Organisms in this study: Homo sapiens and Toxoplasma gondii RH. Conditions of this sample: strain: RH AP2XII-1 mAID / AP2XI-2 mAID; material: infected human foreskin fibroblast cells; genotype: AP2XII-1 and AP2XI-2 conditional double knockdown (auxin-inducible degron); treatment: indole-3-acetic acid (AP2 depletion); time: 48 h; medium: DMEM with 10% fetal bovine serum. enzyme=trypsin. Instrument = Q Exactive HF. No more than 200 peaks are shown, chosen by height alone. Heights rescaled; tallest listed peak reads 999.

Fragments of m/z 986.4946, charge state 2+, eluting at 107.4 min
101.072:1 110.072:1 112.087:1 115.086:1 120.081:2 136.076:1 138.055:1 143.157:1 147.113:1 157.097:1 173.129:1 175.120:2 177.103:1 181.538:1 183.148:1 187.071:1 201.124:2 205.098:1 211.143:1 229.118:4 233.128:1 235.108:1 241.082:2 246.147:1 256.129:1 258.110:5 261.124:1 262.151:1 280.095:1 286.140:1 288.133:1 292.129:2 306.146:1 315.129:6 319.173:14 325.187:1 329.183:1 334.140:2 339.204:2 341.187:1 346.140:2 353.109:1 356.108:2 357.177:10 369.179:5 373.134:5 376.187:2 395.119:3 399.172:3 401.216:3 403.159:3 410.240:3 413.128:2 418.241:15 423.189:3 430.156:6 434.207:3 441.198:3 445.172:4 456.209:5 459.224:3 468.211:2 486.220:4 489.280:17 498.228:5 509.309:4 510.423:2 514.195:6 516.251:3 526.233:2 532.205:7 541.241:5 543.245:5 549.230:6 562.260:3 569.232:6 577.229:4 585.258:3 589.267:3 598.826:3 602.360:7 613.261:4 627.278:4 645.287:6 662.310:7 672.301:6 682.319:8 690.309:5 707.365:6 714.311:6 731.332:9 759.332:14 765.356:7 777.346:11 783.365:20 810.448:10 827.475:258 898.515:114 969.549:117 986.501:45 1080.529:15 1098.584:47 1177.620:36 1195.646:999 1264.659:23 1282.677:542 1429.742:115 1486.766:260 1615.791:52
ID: LDQEGFSPEAAPQLAVGSR
Certainty: almost certain
Chemical formula: C85H134N24O30
Precursor mass error: +2.5 ppm
Share of listed intensity explained: 89%
Protein match: Serine protease inhibitor, putative (BN1205_005670, B6KGP8)
Species: Toxoplasma gondii
Order not fixed by the main ion series: L1-D2, P12-Q13
Explained peaks: y12 = 1195.65; y13 = 1282.68; y15 = 1486.77; y8 = 827.48; y10 = 969.55; y14 = 1429.74; y9 = 898.52; y11 = 1098.58; y13-H2O = 1264.66; y5 = 489.28; y4 = 418.24; y3 = 319.17; b7-H2O = 759.33; b7 = 777.35; b3 = 357.18; y8-NH3 = 810.45; y6 = 602.36; b6-H2O = 672.30; int(DQEG) = 430.16; int(QEG) = 315.13; int(DQE) = 373.13; b5 = 543.25; b6 = 690.31; int(QE) = 258.11; int(PEAA) = 369.18; int(PQLAV) = 509.31; b2 = 229.12; b4 = 486.22; int(APQL) = 410.24; y4-NH3 = 401.22; int(PQL) = 339.20; immonium F = 120.08; y1 = 175.12; int(EGF) = 334.14; b4-H2O = 468.21; int(GFS) = 292.13; a2 = 201.12; immonium Q = 101.07; y2 = 262.15; int(GF) = 205.10; a3 = 329.18; int(GF-CO) = 177.10; int(EG) = 187.07; int(FS) = 235.11; int(VG) = 157.10; immonium R-NH3 = 112.09